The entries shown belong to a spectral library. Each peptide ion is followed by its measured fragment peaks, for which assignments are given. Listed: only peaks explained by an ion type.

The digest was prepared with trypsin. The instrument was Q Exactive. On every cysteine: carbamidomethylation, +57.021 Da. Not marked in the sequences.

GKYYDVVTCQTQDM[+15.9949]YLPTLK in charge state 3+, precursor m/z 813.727
101.071 12 Imm-Q
129.103 54 y1-H2O
130.087 15 y1-NH3
133.043 21 Imm-C(cam)
136.076 35 Imm-Y
147.113 16 y1
171.113 13 internal-PT-CO
181.097 9 internal-PT-H2O
186.124 21 b2
199.108 8 internal-PT
244.093 7 internal-QD
260.197 23 y2
262.085 12 internal-TC
289.096 9 internal-CQ
349.188 6 b3
361.245 7 y3
440.288 12 y4-H2O
442.161 11 internal-YYD
458.298 100 y4
541.227 5 internal-YYDV
571.382 11 y5
627.278 11 b5
726.345 12 b6
734.446 6 y6
932.512 5 y8-CH4SO
Est. probability: 0.99

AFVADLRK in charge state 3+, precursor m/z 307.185
112.088 1 Imm-R-NH3
120.081 100 Imm-F
129.103 3 y1-H2O
130.087 3 y1-NH3
143.118 7 internal-VA-CO
147.113 4 y1
171.113 3 internal-VA
191.118 19 a2
219.115 3 b2
219.150 12 internal-FV-CO
247.145 1 internal-FV
270.194 3 internal-LR
286.188 4 y2-NH3
303.215 3 y2
385.220 5 internal-DLR
399.273 3 y3-NH3
416.299 43 y3
456.257 2 internal-ADLR
514.301 2 y4-NH3
531.326 14 y4
585.341 2 y5-NH3
602.364 24 y5
701.435 4 y6
Est. probability: 0.99

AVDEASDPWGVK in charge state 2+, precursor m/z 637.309
102.056 4 Imm-E
129.103 10 y1-H2O
130.087 6 y1-NH3
143.118 100 a2
147.113 12 y1
159.092 3 Imm-W
171.113 29 b2
201.088 3 internal-EA
215.103 8 internal-VD
217.082 15 internal-DE-CO
245.078 26 internal-DE
246.182 3 y2
256.145 9 internal-PW-CO
284.141 15 internal-PW
286.140 13 b3
298.104 3 internal-DEA-H2O
303.203 22 y3
316.115 12 internal-DEA
341.161 22 internal-PWG
440.231 12 internal-PWGV
456.189 5 internal-DPWG
489.283 10 y4
586.335 91 y5
701.367 5 y6
788.396 13 y7
859.437 16 y8
988.474 5 y9
1103.503 18 y10
Est. probability: 0.99

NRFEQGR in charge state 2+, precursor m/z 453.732
112.088 5 Imm-R-NH3
120.081 2 Imm-F
158.092 9 y1-NH3
175.119 10 y1
215.114 3 y2-NH3
254.125 11 b2-NH3
271.151 4 b2
343.173 3 y3-NH3
360.199 10 y3
489.243 4 y4
519.267 3 a4
547.265 7 b4
636.310 16 y5
906.455 100 precursor
Est. probability: 0.99